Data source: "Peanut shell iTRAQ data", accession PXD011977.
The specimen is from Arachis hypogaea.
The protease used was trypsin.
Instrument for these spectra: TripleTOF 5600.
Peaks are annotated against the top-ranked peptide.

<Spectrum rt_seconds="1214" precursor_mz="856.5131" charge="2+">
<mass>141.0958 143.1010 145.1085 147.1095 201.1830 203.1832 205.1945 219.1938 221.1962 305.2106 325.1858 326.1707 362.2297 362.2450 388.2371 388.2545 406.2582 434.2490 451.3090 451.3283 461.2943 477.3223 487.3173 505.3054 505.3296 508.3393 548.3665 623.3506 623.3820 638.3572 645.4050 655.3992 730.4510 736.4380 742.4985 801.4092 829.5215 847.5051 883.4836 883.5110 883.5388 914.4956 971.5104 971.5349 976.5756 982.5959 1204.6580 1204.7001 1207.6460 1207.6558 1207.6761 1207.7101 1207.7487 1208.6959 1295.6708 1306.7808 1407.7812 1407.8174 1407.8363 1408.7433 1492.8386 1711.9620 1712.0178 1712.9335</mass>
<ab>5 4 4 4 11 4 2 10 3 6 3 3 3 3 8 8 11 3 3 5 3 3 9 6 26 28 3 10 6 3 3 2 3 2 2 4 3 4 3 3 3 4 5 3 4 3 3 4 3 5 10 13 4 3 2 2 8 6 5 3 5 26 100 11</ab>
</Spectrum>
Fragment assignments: y1 451.33; y2 508.34; y3 623.38; y4 736.44; y5 883.51; y6 982.60; y8 1207.71; y9 1306.78; b1 406.26; b2 505.33; b4 730.45; b5 829.52; b6 976.58; b8 1204.70; b2-H2O 487.32; precursor-H2O(2+) 847.51; precursor 1712.02; internal VPQ 325.19
Top candidate: [iTRAQ8plex]-TVPQVFIN[Deamidated]GK[iTRAQ8plex] (confident)
Modified residues: an iTRAQ 8-plex tag on the N-terminus, deamidation on N8 and an iTRAQ 8-plex tag on K10; Elemental formula: C65[13C]14H130N18[15N]2O21; Monoisotopic mass: 1711.0130 Da; Mass error: -0.8 ppm; Bonds covered: 8 of 9; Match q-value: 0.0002; Neutral mass: 1711.012 Da; Order not fixed by the main ion series: P3-Q4